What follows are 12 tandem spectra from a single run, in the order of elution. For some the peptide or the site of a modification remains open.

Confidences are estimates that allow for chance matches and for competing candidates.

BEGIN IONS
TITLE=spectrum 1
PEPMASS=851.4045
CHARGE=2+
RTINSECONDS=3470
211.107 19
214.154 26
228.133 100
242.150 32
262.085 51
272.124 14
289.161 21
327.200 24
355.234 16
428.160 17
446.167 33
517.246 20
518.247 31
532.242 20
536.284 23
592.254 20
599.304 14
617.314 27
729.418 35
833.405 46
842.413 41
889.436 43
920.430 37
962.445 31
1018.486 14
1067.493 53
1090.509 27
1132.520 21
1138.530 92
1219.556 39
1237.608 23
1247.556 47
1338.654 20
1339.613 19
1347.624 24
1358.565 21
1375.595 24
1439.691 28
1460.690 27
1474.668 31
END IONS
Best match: VQVQDNEGCPVDATVK (good, 90%)
Mods: none | Formula: C70H116N20O27S | Matched intensity: 34% | Bond coverage: 7 of 15 | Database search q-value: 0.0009 | Neutral mass: 1700.794 Da
Peak labels:
m/z 729.418: y7
m/z 889.436: y9
m/z 1018.486: y10
m/z 1132.520: y11
m/z 1247.556: y12
m/z 1375.595: y13
m/z 1474.668: y14
m/z 228.133: b2
m/z 327.200: b3
m/z 1358.565: y13-NH3
m/z 211.107: b2-NH3
m/z 842.413: precursor-H2O(2+)

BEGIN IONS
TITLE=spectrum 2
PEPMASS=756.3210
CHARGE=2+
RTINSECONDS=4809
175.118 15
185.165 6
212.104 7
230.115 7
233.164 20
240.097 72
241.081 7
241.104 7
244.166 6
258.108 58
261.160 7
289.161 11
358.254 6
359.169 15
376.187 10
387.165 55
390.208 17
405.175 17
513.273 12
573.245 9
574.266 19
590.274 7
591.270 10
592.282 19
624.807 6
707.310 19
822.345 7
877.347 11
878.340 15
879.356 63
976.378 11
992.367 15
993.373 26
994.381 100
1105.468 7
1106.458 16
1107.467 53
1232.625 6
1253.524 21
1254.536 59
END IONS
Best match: EQFLDGDDW[Oxidation]TNR (fair, 75%)
Neutral mass: 1510.627 Da
Peak labels:
m/z 175.118: y1
m/z 289.161: y2
m/z 390.208: y3
m/z 592.282: y4
m/z 707.310: y5
m/z 879.356: y7
m/z 994.381: y8
m/z 1107.467: y9
m/z 1254.536: y10
m/z 258.108: b2
m/z 405.175: b3
m/z 574.266: y4-H2O
m/z 976.378: y8-H2O
m/z 240.097: b2-H2O
m/z 241.081: b2-NH3
m/z 387.165: b3-H2O
m/z 230.115: a2
m/z 233.164: int. FL-CO
m/z 261.160: int. FL
m/z 376.187: int. FLD

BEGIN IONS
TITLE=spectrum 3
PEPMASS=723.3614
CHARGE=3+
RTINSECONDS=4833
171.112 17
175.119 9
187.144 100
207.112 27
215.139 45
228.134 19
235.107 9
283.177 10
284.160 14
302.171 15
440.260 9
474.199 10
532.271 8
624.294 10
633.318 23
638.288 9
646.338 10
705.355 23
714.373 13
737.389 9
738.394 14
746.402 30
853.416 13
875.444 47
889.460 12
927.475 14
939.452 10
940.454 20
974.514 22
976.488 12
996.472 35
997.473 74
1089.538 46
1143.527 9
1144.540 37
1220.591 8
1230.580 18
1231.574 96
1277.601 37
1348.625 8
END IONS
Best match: KLGADEVVDYTSGSVEEQLK picked at isotope +1 (tentative, 60%)
Neutral mass: 2167.062 Da (M+1 peak)
Peak labels:
m/z 646.338: y5
m/z 889.460: y8
m/z 976.488: y9
m/z 927.475: b9

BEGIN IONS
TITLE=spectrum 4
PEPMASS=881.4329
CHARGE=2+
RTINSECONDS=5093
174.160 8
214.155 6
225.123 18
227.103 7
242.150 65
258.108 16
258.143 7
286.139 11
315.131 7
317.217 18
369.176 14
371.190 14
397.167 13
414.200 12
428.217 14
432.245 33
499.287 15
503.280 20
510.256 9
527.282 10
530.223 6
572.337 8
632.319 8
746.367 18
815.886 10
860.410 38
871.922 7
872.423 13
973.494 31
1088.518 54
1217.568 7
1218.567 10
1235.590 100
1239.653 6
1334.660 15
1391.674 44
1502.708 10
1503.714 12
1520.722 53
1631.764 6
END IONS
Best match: IQEGVFDINNEAN[Deamidated]GIK (firm, 99%)
Mods: deamidation on N13 | Formula: C76H120N20O28 | Matched intensity: 90% | Bond coverage: 12 of 15 | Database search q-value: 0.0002 | Neutral mass: 1760.851 Da
Peak labels:
m/z 317.217: y3
m/z 432.245: y4
m/z 503.280: y5
m/z 632.319: y6
m/z 746.367: y7
m/z 860.410: y8
m/z 973.494: y9
m/z 1088.518: y10
m/z 1235.590: y11
m/z 1334.660: y12
m/z 1391.674: y13
m/z 1520.722: y14
m/z 242.150: b2
m/z 371.190: b3
m/z 428.217: b4
m/z 527.282: b5
m/z 1217.568: y11-H2O
m/z 1218.567: y11-NH3
m/z 1502.708: y14-H2O
m/z 1631.764: y15-NH3
m/z 815.886: y15-H2O(2+)
m/z 225.123: b2-NH3
m/z 510.256: b5-NH3
m/z 214.155: a2
m/z 499.287: a5
m/z 872.423: precursor-H2O(2+)
m/z 258.108: int. QE
m/z 286.139: int. EGV
m/z 315.131: int. QEG
m/z 414.200: int. QEGV
m/z 1503.714: y14-H2O 13C

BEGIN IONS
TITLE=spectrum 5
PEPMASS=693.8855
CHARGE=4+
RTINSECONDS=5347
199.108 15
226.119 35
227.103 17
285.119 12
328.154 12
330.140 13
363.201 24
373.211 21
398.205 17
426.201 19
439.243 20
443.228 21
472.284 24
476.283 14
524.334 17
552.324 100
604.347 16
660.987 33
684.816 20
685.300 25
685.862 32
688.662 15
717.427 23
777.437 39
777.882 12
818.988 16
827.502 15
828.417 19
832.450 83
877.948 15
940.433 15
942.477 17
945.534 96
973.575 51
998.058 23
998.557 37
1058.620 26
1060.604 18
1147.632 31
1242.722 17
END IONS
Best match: RNPALPQPTC[Carbamidomethyl]PLALSQSIVNIKPEK picked at isotope +1 (good, 90%)
Mods: carbamidomethylation on C10 | Formula: C122H207N35O36S | Matched intensity: 31% | Bond coverage: 8 of 24 | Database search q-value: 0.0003 | Neutral mass: 2771.513 Da (M+1 peak)
Peak labels:
m/z 373.211: y3
m/z 827.502: y7
m/z 1242.722: y11
m/z 476.283: y13(3+)
m/z 818.988: y15(2+)
m/z 998.058: y18(2+)
m/z 439.243: b4
m/z 552.324: b5
m/z 777.437: b7
m/z 524.334: a5
m/z 604.347: int. PALPQP
m/z 998.557: y18(2+) 13C

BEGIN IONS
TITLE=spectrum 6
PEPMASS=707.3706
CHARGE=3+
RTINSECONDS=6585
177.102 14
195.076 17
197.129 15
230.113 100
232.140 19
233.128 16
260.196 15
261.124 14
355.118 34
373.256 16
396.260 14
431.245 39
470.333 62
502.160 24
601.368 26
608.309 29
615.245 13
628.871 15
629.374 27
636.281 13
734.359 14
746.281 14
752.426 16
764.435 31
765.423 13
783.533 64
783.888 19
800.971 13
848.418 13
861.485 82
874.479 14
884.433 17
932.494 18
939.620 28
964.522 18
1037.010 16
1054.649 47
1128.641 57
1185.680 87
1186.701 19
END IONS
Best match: EGADM[Oxidation]LMVKPGLPYLDVVR picked at isotope +1 (good, 90%)
Mods: oxidation on M5 | Formula: C94H155N23O28S2 | Matched intensity: 44% | Bond coverage: 6 of 18 | Neutral mass: 2119.090 Da (M+1 peak)
Peak labels:
m/z 373.256: y3
m/z 601.368: y5
m/z 764.435: y6
m/z 861.485: y7
m/z 431.245: y7(2+)
m/z 1128.641: y10
m/z 628.871: y11(2+)
m/z 502.160: b5-H2O
m/z 615.245: b6-H2O
m/z 746.281: b7-H2O
m/z 230.113: a3
m/z 233.128: int. PY-CO
m/z 261.124: int. PY
m/z 396.260: int. KPGL
m/z 629.374: y11(2+) 13C

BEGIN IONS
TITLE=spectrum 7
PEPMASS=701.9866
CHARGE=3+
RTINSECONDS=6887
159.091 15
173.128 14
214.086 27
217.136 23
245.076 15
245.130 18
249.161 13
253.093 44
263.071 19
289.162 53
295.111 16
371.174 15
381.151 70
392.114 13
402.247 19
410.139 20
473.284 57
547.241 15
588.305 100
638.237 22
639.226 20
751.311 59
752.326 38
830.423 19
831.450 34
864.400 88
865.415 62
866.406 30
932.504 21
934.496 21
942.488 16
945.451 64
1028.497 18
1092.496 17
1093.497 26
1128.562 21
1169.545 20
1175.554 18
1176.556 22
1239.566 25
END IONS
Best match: DHQPC[Carbamidomethyl]IIFM[Oxidation]DEIDAIGGR picked at isotope +1 (good, 90%)
Mods: carbamidomethylation on C5 and oxidation on M9 | Formula: C89H139N25O30S2 | Matched intensity: 63% | Bond coverage: 12 of 17 | Neutral mass: 2102.938 Da (M+1 peak)
Peak labels:
m/z 289.162: y3
m/z 402.247: y4
m/z 473.284: y5
m/z 588.305: y6
m/z 830.423: y8
m/z 945.451: y9
m/z 1092.496: y10
m/z 1239.566: y11
m/z 253.093: b2
m/z 381.151: b3
m/z 638.237: b5
m/z 751.311: b6
m/z 864.400: b7
m/z 1028.497: y10-CH4SO
m/z 245.076: int. DE
m/z 263.071: int. M[Oxidation]D
m/z 295.111: int. FM[Oxidation]
m/z 371.174: int. PC[Carbamidomethyl]I
m/z 392.114: int. M[Oxidation]DE
m/z 410.139: int. FM[Oxidation]D
m/z 1093.497: y10 13C

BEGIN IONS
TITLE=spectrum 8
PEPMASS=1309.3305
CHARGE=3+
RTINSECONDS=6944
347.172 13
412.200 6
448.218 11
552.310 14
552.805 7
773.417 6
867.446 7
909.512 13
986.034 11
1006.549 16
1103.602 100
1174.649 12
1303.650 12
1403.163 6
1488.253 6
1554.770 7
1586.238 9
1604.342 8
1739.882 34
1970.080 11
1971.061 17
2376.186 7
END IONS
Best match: QAFTPSSTMMEVFLQEKPPAVATSTAAPPPPSSPLPSK picked at isotope +1 (speculative, 35%) / QAFTPSSTMMEVFLQ[Deamidated]EKPPAVATSTAAPPPPSSPLPSK (speculative, 10%)
The 1 Da shift has two readings: isotope or deamidation.
Neutral mass: 3924.970 Da (M+1 peak)
Peak labels, assuming the first:
m/z 909.512: y9
m/z 1006.549: y10
m/z 1103.602: y11
m/z 552.310: y11(2+)
m/z 1174.649: y12
m/z 1970.080: y21
m/z 347.172: b3
m/z 448.218: b4
m/z 1403.163: b27-NH3(2+)

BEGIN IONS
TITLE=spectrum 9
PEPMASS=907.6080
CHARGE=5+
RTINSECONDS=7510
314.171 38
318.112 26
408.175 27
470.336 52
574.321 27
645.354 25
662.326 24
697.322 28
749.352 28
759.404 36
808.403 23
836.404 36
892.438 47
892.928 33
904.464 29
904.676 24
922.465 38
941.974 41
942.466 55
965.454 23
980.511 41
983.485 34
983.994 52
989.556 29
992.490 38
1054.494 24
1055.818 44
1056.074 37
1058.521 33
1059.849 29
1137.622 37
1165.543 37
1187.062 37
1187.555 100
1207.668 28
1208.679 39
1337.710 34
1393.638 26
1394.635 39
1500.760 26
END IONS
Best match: RKEFEELIDSNHDGIVTMEELEN[Deamidated]YMDPMNEYNALNEAK picked at isotope +2 (tentative, 55%) / RKEFEELIDSNHDGIVTMEELENYMDPMNEYNALNEAK picked at isotope +3 (speculative, 20%) / RKEFEELIDSN[Deamidated]HDGIVTMEELENYMDPMNEYNALNEAK picked at isotope +2 (speculative, 10%)
The 1 Da shift has two readings: isotope or deamidation.
Neutral mass: 4533.004 Da (M+2 peak)
Peak labels, assuming the first:
m/z 574.321: y5
m/z 645.354: y6
m/z 759.404: y7
m/z 922.465: y8
m/z 1165.543: y10
m/z 1393.638: y12
m/z 697.322: y12(2+)
m/z 892.438: b15(2+)
m/z 941.974: b16(2+)
m/z 992.490: b17(2+)
m/z 1187.062: b20(2+)
m/z 314.171: y6-H2O(2+)
m/z 904.464: y8-H2O
m/z 983.485: b17-H2O(2+)
m/z 983.994: b17-NH3(2+)
m/z 1187.555: b20(2+) 13C
m/z 1394.635: y12 13C

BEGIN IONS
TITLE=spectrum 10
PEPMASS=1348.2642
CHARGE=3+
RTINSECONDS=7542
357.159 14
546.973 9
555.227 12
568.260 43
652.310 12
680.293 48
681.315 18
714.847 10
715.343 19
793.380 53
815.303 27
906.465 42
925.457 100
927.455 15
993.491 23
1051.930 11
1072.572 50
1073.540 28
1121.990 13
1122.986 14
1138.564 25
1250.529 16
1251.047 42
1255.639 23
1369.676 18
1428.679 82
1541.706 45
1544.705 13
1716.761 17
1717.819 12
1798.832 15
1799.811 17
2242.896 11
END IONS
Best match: HQDEAVILSYVNGDPC[Carbamidomethyl]PAETEDGDPC[Carbamidomethyl]VFPFIYEEK picked at isotope +2 (good, 90%)
Mods: carbamidomethylation on C16 and carbamidomethylation on C26 | Formula: C178H258N42O62S2 | Matched intensity: 66% | Bond coverage: 11 of 34 | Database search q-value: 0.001 | Neutral mass: 4041.771 Da (M+2 peak)
Peak labels:
m/z 568.260: y4
m/z 925.457: y7
m/z 1428.679: y11
m/z 714.847: y11(2+)
m/z 1121.990: y19(2+)
m/z 1250.529: y21(2+)
m/z 680.293: b6
m/z 793.380: b7
m/z 906.465: b8
m/z 993.491: b9
m/z 1255.639: b11
m/z 1369.676: b12
m/z 1541.706: b14
m/z 1798.832: b16
m/z 1138.564: b10-H2O
m/z 357.159: int. PC[Carbamidomethyl]V
m/z 715.343: y11(2+) 13C

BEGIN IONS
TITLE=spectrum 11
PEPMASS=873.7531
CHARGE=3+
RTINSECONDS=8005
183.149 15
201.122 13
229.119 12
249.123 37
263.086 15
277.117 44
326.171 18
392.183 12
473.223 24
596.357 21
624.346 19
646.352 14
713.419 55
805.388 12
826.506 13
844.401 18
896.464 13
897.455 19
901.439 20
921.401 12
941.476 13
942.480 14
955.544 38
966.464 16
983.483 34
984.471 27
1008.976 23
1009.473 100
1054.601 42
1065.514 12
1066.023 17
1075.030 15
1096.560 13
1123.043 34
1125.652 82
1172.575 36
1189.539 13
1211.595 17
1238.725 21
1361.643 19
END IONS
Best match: FEVNISELPDEIDISSYIEQTR, carrying a sodium ion in place of a proton (+21.982 Da) at an undetermined site (tentative, 40%)
Neutral mass: 2618.237 Da
Peak labels:
m/z 646.352: y5
m/z 896.464: y7
m/z 983.483: y8
m/z 1096.560: y9
m/z 1211.595: y10
m/z 844.401: y14(2+)
m/z 1008.976: y17(2+)
m/z 1065.514: y18(2+)
m/z 277.117: b2
m/z 966.464: y8-NH3
m/z 249.123: a2
m/z 1066.023: y18(2+) 13C

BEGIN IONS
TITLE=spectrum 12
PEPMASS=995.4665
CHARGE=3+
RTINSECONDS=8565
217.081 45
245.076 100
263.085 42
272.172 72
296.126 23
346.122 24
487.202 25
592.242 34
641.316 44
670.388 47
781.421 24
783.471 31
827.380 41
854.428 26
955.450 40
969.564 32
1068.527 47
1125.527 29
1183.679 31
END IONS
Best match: VDPSELWQLAQGPQDELEDLQLSEED picked at isotope +1 (tentative, 55%)
Neutral mass: 2983.378 Da (M+1 peak)
Peak labels:
m/z 263.085: y2
m/z 592.242: y5
m/z 641.316: b6
m/z 827.380: b7
m/z 955.450: b8
m/z 1068.527: b9
m/z 245.076: y2-H2O
m/z 217.081: int. SE
m/z 346.122: int. SEE
m/z 487.202: int. DELE

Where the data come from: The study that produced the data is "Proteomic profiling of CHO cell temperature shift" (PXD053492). The sample originates from Cricetulus griseus. Experimental condition: strain: CHO-K1 (monoclonal antibody producing); material: cells; medium: SFM-II; treatment: 37 °C (no shift). Protease used: trypsin. The spectra come from Orbitrap Eclipse, and fragmentation was by HCD.